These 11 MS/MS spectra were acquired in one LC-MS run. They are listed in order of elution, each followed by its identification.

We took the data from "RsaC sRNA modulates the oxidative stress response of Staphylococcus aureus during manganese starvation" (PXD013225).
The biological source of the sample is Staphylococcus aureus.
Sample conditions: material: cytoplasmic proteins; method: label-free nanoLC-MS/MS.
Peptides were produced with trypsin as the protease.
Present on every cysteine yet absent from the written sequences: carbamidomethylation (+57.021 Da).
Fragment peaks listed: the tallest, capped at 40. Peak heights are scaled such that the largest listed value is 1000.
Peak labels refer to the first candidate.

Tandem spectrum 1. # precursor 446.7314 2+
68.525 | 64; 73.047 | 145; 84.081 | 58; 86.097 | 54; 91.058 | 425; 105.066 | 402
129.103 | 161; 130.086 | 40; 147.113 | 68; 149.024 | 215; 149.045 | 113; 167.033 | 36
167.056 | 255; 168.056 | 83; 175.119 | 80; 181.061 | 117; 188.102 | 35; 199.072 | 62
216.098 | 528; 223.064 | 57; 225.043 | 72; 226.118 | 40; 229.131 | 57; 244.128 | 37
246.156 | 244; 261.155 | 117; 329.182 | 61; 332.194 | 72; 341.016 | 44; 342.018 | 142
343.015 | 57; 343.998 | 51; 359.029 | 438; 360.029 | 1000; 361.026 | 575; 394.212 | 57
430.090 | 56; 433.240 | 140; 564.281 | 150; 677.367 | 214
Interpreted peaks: [(147.113, "y1"), (261.155, "y2"), (332.194, "y3"), (433.240, "y4"), (564.281, "y5"), (677.367, "y6"), (216.098, "b2"), (329.182, "b3"), (129.103, "y1-18"), (130.086, "y1-17"), (244.128, "y2-17"), (394.212, "y7-18^2"), (199.072, "b2-17"), (188.102, "a2"), (84.081, "Imm-K-17"), (86.097, "Imm-L/I")]
Hits:
1. SQLMTANK (99%)
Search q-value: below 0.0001
Protein match: Small ribosomal subunit protein bS20 (rpsT, Q99TR3)
Location: 76-83
Taxon: Staphylococcus aureus
Observed mass: 891.448 Da

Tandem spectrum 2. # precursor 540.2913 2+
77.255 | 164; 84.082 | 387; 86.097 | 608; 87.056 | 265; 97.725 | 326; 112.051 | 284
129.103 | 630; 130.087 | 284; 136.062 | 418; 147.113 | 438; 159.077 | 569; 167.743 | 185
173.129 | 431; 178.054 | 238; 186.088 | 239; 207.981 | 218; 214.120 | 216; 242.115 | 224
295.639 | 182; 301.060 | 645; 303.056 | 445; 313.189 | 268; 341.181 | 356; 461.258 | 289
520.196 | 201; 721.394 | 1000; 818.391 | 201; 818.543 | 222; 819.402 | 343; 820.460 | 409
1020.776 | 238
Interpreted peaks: [(147.113, "y1"), (721.394, "y6"), (820.460, "y7"), (461.258, "y8^2"), (159.077, "b2"), (129.103, "y1-18"), (130.087, "y1-17"), (242.115, "b3-18"), (341.181, "b4-18"), (84.082, "Imm-K-17")]
Hits:
1. TGTVTMDVKK (90%)
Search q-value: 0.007
Protein match: Large ribosomal subunit protein uL1 (rplA, P66091)
Location: 142-151
Taxon: Staphylococcus aureus
Observed mass: 1078.568 Da

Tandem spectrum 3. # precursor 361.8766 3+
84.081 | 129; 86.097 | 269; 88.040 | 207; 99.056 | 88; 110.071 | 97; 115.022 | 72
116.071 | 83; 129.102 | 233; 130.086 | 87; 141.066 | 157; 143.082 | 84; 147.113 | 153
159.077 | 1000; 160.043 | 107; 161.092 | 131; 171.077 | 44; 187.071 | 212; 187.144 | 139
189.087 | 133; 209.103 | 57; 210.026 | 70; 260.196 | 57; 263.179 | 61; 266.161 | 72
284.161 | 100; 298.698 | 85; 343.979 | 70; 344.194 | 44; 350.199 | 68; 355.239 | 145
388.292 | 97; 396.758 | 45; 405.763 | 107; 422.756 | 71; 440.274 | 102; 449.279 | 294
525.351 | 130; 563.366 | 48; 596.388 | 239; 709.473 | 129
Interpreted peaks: [(147.113, "y1"), (260.196, "y2"), (388.292, "y3"), (525.351, "y4"), (263.179, "y4^2"), (596.388, "y5"), (298.698, "y5^2"), (709.473, "y6"), (355.239, "y6^2"), (405.763, "y7^2"), (449.279, "y8^2"), (187.071, "b2"), (129.102, "y1-18"), (130.086, "y1-17"), (396.758, "y7-18^2"), (440.274, "y8-18^2"), (88.040, "a1"), (159.077, "a2"), (161.092, "int. ST-28"), (171.077, "int. ST-18"), (189.087, "int. ST"), (209.103, "int. AH"), (266.161, "int. HK"), (84.081, "Imm-K-17"), (86.097, "Imm-L/I"), (110.071, "Imm-H")]
Hits:
1. DASTLAHKIK (99%)
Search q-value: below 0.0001
Protein match: Alkyl hydroperoxide reductase C (ahpC, P0A0B5)
Location: 146-155
Taxon: Staphylococcus aureus
Observed mass: 1082.608 Da

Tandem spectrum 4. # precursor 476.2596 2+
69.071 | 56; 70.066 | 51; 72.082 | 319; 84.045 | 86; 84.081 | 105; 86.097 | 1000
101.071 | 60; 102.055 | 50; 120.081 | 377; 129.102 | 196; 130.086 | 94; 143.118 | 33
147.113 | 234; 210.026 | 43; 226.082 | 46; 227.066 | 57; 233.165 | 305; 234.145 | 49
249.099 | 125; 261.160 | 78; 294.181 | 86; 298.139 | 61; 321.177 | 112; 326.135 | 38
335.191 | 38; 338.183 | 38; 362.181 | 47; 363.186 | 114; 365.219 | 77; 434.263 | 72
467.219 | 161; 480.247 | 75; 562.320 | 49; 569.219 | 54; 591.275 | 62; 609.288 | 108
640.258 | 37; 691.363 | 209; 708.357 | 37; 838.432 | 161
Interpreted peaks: [(147.113, "y1"), (234.145, "y2"), (321.177, "y3"), (434.263, "y4"), (562.320, "y5"), (691.363, "y6"), (838.432, "y7"), (261.160, "b2"), (129.102, "y1-18"), (130.086, "y1-17"), (233.165, "a2"), (84.045, "Imm-E-18"), (84.081, "Imm-K-17"), (86.097, "Imm-L/I"), (101.071, "Imm-Q"), (102.055, "Imm-E"), (120.081, "Imm-F")]
Hits:
1. IFEQLSSK (99%)
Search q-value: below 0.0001
Protein match: Glycine--tRNA ligase (glyQS, P67034)
Location: 389-396
Taxon: Staphylococcus aureus
Observed mass: 950.505 Da
Apparently also in the isolation window: QDVEDAFK (2+, m/z 476.22): y2 294.181, y3 365.219, y4 480.247, y5 609.288, y6 708.357

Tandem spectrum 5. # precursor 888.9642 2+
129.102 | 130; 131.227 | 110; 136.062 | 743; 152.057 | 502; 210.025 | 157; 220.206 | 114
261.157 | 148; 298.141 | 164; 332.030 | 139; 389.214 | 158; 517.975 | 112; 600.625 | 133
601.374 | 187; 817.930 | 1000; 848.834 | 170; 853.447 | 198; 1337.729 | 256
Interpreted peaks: [(261.157, "y2"), (389.214, "y3"), (601.374, "y5"), (1337.729, "y12"), (817.930, "y15^2"), (853.447, "y16^2"), (129.102, "y1-18"), (298.141, "int. PAE")]
Hits:
1. AAPAEGDGEIHKLVQNK (90%)
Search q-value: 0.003
Protein match: 2-oxoglutarate dehydrogenase E1 component (odhA, P0C601)
Location: 907-923
Taxon: Staphylococcus aureus
Observed mass: 1775.914 Da

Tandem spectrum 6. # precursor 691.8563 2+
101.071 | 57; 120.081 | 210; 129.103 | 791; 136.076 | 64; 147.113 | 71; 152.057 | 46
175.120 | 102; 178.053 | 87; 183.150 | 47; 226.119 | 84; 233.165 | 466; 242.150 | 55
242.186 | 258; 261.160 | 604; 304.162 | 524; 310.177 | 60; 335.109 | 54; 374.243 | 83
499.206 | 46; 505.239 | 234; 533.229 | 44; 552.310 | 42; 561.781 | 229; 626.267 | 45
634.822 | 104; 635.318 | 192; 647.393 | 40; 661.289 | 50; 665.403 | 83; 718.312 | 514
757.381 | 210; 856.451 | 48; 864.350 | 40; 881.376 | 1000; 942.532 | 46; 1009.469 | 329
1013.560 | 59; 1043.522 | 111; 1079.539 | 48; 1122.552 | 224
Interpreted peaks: [(175.120, "y1"), (304.162, "y2"), (533.229, "y4"), (661.289, "y5"), (718.312, "y6"), (881.376, "y7"), (1009.469, "y8"), (505.239, "y8^2"), (1122.552, "y9"), (561.781, "y9^2"), (635.318, "y10^2"), (261.160, "b2"), (374.243, "b3"), (665.403, "b5"), (864.350, "y7-17"), (647.393, "b5-18"), (233.165, "a2"), (242.186, "int. LK"), (101.071, "Imm-Q"), (120.081, "Imm-F"), (136.076, "Imm-Y")]
Hits:
1. LFLKYGQNDER (99%)
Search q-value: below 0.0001
Protein match: Small ribosomal subunit protein uS8 (rpsH, P66629)
Location: 62-72
Taxon: Staphylococcus aureus
Observed mass: 1381.698 Da

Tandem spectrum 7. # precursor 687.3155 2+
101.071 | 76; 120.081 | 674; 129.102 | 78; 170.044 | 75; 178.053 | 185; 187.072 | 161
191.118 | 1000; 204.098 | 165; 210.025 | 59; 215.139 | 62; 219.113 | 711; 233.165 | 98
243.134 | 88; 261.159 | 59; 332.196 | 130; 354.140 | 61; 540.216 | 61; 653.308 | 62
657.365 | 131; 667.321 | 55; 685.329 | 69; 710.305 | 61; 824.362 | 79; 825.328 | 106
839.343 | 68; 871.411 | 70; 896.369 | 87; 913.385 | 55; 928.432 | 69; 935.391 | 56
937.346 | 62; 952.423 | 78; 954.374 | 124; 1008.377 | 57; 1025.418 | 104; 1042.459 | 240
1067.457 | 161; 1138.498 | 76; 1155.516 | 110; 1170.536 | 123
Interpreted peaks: [(204.098, "y2"), (913.385, "y8"), (1155.516, "y10"), (219.113, "b2"), (332.196, "b3"), (685.329, "b6"), (871.411, "b7"), (928.432, "b8"), (1170.536, "b10"), (187.072, "y2-17"), (896.369, "y8-17"), (1025.418, "y9-17"), (1138.498, "y10-17"), (667.321, "b6-18"), (191.118, "a2"), (215.139, "int. IE-28"), (233.165, "int. FI-28"), (243.134, "int. IE"), (261.159, "int. FI"), (354.140, "int. ESH"), (540.216, "int. ESHW"), (101.071, "Imm-Q"), (120.081, "Imm-F")]
Hits:
1. AFIESHWGNQNA (99%)
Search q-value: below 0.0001
Protein match: Peptide methionine sulfoxide reductase MsrA 2 (msrA2, P65445)
Location: 166-177
Taxon: Staphylococcus aureus
Observed mass: 1372.616 Da

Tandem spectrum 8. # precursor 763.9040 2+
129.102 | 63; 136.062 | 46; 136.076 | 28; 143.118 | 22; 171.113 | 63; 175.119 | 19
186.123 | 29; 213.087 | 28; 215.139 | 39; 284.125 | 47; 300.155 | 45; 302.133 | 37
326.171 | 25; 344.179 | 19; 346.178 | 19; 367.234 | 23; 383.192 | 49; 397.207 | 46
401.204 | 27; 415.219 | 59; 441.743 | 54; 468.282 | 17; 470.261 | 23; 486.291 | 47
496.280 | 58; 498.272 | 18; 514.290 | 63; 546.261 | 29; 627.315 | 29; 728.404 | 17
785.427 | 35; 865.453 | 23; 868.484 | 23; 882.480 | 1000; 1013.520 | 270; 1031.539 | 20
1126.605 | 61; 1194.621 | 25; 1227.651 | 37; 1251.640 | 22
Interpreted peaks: [(175.119, "y1"), (728.404, "y7"), (785.427, "y8"), (882.480, "y9"), (441.743, "y9^2"), (1013.520, "y10"), (1126.605, "y11"), (1227.651, "y12"), (171.113, "b2"), (300.155, "b3"), (401.204, "b4"), (514.290, "b5"), (865.453, "y9-17"), (383.192, "b4-18"), (496.280, "b5-18"), (627.315, "b6-18"), (143.118, "a2"), (486.291, "a5"), (215.139, "int. TL"), (284.125, "int. AET-18"), (302.133, "int. AET"), (326.171, "int. ETL-18"), (344.179, "int. ETL"), (346.178, "int. TLM"), (415.219, "int. AETL")]
Hits:
1. VAETLMPGGVNSPVR (99%)
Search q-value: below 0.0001
Observed mass: 1525.793 Da

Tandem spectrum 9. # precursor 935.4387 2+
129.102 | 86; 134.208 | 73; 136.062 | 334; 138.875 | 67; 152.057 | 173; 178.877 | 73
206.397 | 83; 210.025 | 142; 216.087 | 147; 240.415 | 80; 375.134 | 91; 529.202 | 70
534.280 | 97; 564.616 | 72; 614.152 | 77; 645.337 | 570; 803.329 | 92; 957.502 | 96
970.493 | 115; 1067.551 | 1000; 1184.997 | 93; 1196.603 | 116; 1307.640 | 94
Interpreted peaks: [(645.337, "y6"), (970.493, "y9"), (1067.551, "y10"), (534.280, "y10^2"), (1196.603, "y11"), (375.134, "b4"), (803.329, "b8"), (129.102, "y1-18"), (1307.640, "y12-18")]
Hits:
1. MAGDGLEEPPVEPGMNVK (90%)
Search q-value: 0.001
Protein match: Putative zinc metalloprotease SAV1262 (SAV1262, P63332)
Location: 70-87
Taxon: Staphylococcus aureus
Observed mass: 1868.863 Da

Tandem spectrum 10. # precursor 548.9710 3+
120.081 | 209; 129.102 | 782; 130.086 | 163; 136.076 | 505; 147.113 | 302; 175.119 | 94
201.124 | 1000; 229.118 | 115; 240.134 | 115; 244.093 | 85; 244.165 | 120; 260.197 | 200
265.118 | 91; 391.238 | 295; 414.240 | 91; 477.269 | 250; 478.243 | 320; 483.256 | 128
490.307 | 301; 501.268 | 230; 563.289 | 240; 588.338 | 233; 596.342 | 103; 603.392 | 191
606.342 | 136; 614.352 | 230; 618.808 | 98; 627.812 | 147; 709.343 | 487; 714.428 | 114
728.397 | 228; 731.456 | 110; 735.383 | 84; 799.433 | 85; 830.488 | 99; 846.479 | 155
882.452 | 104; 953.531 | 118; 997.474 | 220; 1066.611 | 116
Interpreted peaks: [(147.113, "y1"), (260.197, "y2"), (391.238, "y3"), (490.307, "y4"), (603.392, "y5"), (731.456, "y6"), (846.479, "y7"), (414.240, "b4"), (501.268, "b5"), (614.352, "b6"), (728.397, "b7"), (799.433, "b8"), (129.102, "y1-18"), (130.086, "y1-17"), (714.428, "y6-17"), (483.256, "b5-18"), (596.342, "b6-18")]
Hits:
1. KGLDSLNADQLVMLK (99%)
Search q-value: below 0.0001
Protein match: Fructose-bisphosphate aldolase class 1 (fda, P67472)
Location: 198-212
Taxon: Staphylococcus aureus
Observed mass: 1643.891 Da
Apparently also in the isolation window: DIYEKDFEKTMAR (3+, m/z 549.27): y1 175.119, b2 229.118, y4 478.243, y5 606.342, y6 735.383, y7 882.452, y8 997.474

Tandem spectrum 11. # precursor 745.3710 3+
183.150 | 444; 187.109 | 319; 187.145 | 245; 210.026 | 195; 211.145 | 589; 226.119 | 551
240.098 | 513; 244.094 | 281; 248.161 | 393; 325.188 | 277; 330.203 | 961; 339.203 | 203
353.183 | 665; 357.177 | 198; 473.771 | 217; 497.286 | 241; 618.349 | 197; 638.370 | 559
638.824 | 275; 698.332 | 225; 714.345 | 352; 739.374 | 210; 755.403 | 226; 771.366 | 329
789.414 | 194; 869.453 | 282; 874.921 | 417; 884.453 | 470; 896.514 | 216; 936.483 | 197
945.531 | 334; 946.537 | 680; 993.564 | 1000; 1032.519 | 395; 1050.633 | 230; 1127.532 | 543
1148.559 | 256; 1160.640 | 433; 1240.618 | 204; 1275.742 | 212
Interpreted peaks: [(248.161, "y2"), (618.349, "y6"), (755.403, "y7"), (869.453, "y8"), (1032.519, "y9"), (698.332, "y12^2"), (330.203, "y3-17"), (874.921, "y15-17^2"), (240.098, "b2-17"), (353.183, "b3-17"), (936.483, "b8-18"), (739.374, "p-18^3"), (357.177, "int. VQE")]
Hits:
1. QQLVQELDTFYNHAEAVTK (90%)
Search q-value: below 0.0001
Observed mass: 2233.091 Da